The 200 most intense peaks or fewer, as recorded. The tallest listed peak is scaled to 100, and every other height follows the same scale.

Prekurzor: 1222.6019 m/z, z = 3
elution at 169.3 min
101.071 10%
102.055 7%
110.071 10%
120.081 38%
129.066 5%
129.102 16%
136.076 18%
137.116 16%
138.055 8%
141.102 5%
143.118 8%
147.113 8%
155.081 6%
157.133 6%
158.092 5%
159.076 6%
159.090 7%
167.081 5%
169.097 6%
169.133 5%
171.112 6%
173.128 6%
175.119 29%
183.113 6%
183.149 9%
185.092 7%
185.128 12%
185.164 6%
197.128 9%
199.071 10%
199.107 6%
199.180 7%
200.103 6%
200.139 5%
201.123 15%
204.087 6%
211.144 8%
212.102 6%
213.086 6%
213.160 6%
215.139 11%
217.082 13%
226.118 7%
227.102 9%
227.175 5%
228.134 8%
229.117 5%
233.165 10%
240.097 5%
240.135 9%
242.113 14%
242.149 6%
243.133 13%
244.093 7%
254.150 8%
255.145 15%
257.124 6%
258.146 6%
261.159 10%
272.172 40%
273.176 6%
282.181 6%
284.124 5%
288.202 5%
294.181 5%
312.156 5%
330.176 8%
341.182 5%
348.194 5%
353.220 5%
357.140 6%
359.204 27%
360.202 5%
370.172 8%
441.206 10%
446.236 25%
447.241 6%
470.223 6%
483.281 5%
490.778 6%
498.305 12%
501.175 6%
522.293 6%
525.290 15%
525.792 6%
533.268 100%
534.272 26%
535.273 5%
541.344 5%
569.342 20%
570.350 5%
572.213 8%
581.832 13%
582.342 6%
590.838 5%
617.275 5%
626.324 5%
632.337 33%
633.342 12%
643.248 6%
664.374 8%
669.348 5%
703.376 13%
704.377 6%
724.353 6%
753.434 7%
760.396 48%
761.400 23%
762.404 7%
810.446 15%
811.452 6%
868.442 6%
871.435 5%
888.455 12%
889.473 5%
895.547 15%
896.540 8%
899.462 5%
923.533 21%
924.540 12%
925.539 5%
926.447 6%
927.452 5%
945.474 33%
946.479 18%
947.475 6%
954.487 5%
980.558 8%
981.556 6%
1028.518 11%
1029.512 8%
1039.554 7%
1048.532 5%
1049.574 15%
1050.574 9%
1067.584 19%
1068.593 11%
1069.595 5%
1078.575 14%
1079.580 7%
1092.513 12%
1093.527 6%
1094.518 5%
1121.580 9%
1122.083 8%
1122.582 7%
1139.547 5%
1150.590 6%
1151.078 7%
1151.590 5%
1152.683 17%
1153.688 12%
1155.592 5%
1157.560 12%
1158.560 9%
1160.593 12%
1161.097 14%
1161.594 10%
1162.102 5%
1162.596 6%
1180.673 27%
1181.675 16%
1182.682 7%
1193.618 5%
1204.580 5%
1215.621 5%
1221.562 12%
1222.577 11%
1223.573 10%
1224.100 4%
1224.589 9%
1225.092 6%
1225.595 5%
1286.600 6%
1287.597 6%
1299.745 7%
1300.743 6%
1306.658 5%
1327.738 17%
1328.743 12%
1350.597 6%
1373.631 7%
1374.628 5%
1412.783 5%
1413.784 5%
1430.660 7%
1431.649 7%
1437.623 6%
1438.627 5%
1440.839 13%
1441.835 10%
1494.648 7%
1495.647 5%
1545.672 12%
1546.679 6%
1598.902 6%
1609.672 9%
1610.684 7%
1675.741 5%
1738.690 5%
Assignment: LLRDAPSGIGSIFLSASELEDGSEEM[+15.9949]GQGAVSSSPR - near certain, 99%
Modified residues: oxidation on M26 | Elemental formula: C153H249N43O59S | Calculated mass: 3664.7526 Da | Precursor mass error: +8.5 ppm | Bond coverage: 26 of 35 | Protein match: Interferon-induced protein with tetratricopeptide repeats 3 (IFIT3, O14879) | Stretches of unproven order: R3-D4, P6-S7, L14-A16, S17-E20
Peak assignments:
| m/z | ion |
|---|---|
| 533.268 | y5 |
| 760.396 | y8 |
| 272.172 | y2 |
| 120.081 | imm(F) |
| 945.474 | y10 |
| 632.337 | y6 |
| 175.119 | y1 |
| 359.204 | y3 |
| 1180.673 | b12 |
| 534.272 | y5 isotope |
| 446.236 | y4 |
| 761.400 | y8 isotope |
| 923.533 | b9 |
| 569.342 | b5 |
| 1067.584 | b11 |
| 946.479 | y10 isotope |
| 1327.738 | b13 |
| 1181.675 | b12 isotope |
| 201.123 | internal-SI |
| 810.446 | b8 |
| 525.290 | b11-18^2 |
| 1049.574 | b11-18 |
| 255.145 | y2-17 |
| 242.113 | internal-PSG |
| 703.376 | y7 |
| 581.832 | b12-18^2 |
| 217.082 | internal-SE |
| 243.133 | internal-EL |
| 498.305 | b4 |
| 633.342 | y6 isotope |
| 1092.513 | y11 |
| 924.540 | b9 isotope |
| 1328.743 | b13 isotope |
| 888.455 | y9 |
| 1545.672 | y16-64 |
| 1157.560 | y12-64 |
| 1028.518 | y11-64 |
| 215.139 | internal-EL-28 |
| 1068.593 | b11 isotope |
| 199.071 | internal-SE-18 |
| 261.159 | internal-IF |
| 101.071 | imm(Q) |
| 233.165 | internal-IF-28 |
| 1158.560 | y12-64 isotope |
| 1050.574 | b11-18 isotope |
| 240.135 | internal-SGI-18 |
| 1609.672 | y16 |
| 143.118 | internal-GI-28 |
| 980.558 | b10 |
| 1029.512 | y11-64 isotope |
| 228.134 | internal-GIG |
| 664.374 | b13^2 |
| 199.180 | a2 |
| 1494.648 | y15 |
| 185.092 | internal-PS |
| 1373.631 | y14-64 |
| 753.434 | b7 |
| 1299.745 | a13 |
| 1430.660 | y15-64 |
| 1610.684 | y16 isotope |
| 102.055 | imm(E) |
| 1182.682 | b12 2nd isotope |
| 762.404 | y8 2nd isotope |
| 169.097 | internal-AP |
| 811.452 | b8 isotope |
| 1437.623 | y14 |
| 1546.679 | y16-64 isotope |
| 447.241 | y4 isotope |
| 159.076 | internal-SA |
| 525.792 | b11-18^2 isotope |
| 1350.597 | y13 |
| 490.778 | b10^2 |
| 171.112 | internal-GI |
| 947.475 | y10 2nd isotope |
| 173.128 | internal-SI-28 |
| 981.556 | b10 isotope |
| 1286.600 | y13-64 |
| 1300.743 | a13 isotope |
| 273.176 | y2 isotope |
| 1287.597 | y13-64 isotope |
| 258.146 | internal-SGI |
| 257.124 | internal-QGA |
| 704.377 | y7 isotope |
| 1598.902 | b16 |
| 183.113 | internal-SI-18 |
| 590.838 | b12^2 |
| 535.273 | y5 2nd isotope |
| 570.350 | b5 isotope |
| 158.092 | y1-17 |
| 871.435 | y9-17 |
| 541.344 | a5 |
| 348.194 | internal-SIF |
| 141.102 | internal-AP-28 |
| 1069.595 | b11 2nd isotope |
| 1374.628 | y14-64 isotope |
| 1438.627 | y14 isotope |
| 284.124 | internal-DAP |
| 167.081 | internal-PS-18 |
| 925.539 | b9 2nd isotope |
| 227.175 | b2 |
| 129.066 | internal-GA |
| 1495.647 | y15 isotope |

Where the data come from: Sample species: Homo sapiens. Sample details: material: breast tumour tissue (FFPE) spiked with super-SILAC mix. Digestion: trypsin. Dissociation method: HCD.